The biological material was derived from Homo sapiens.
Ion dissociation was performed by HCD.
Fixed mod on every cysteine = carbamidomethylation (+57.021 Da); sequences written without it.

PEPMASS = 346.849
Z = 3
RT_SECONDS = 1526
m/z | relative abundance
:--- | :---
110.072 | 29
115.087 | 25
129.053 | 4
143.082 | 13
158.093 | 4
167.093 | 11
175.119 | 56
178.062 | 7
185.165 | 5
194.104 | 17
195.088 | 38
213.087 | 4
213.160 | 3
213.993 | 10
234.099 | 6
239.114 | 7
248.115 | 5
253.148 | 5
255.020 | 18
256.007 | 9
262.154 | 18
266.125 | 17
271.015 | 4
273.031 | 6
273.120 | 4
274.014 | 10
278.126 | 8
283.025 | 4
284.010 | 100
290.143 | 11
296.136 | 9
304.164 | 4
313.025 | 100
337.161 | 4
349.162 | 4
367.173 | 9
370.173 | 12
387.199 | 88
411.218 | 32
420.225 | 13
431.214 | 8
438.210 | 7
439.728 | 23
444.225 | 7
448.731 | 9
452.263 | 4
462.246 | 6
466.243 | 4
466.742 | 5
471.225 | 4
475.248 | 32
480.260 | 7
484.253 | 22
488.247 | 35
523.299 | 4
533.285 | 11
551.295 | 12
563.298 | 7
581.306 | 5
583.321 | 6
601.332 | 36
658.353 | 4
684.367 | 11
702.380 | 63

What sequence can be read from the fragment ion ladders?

The uncharged mass of the precursor at m/z 346.849 (3+) is 1037.525 Da.

y-ion series, C-terminus onward, starting at 19.018 (water plus a proton):
y1 175.119: +156.101 = R
y2 290.143: +115.024 = D
y3 387.199: +97.056 = P
y4 488.247: +101.048 = T
y5 601.332: +113.085 = L/I
y6 702.380: +101.048 = T
The last y ion falls 336.15 short of MH+, which corresponds to residues not identified by this step

b series, read from the N-terminus, beginning at a proton (1.007):
b2 143.082: +142.075 = a gap consistent with A + A
b4 337.161: +194.079 = a gap consistent with G + H
b5 438.210: +101.049 = T
b6 551.295: +113.085 = L/I

Combined: <142.075><194.079>TLTPDR. These steps give only the mass of each gap. L stands for leucine or isoleucine, which have the same mass.

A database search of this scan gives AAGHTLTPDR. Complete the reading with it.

Gap 142.075 -> AA (142.074)
Gap 194.079 -> GH (194.080)
The whole peptide comes to 1037.525 Da, against 1037.525 measured.

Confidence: confident
Labelled peaks: 110.072 is imm(H), 115.087 is a2, 143.082 is b2, 158.093 is y1-NH3, 167.093 is internal GH-CO, 175.119 is y1, 194.104 is y3^2+, 195.088 is internal GH, 213.087 is internal PD, 239.114 is internal HT, 266.125 is internal AGH, 273.120 is y2-NH3, 278.126 is internal GHT-H2O, 290.143 is y2, 296.136 is internal GHT, 337.161 is b4, 367.173 is internal AGHT, 370.173 is y3-NH3, 387.199 is y3, 411.218 is y7-H2O^2+, 420.225 is y7^2+, 438.210 is b5, 439.728 is y8-H2O^2+, 448.731 is y8^2+, 471.225 is y4-NH3, 475.248 is y9-H2O^2+, 484.253 is y9^2+, 488.247 is y4, 523.299 is a6, 533.285 is b6-H2O, 551.295 is b6, 583.321 is y5-H2O, 601.332 is y5, 684.367 is y6-H2O, 702.380 is y6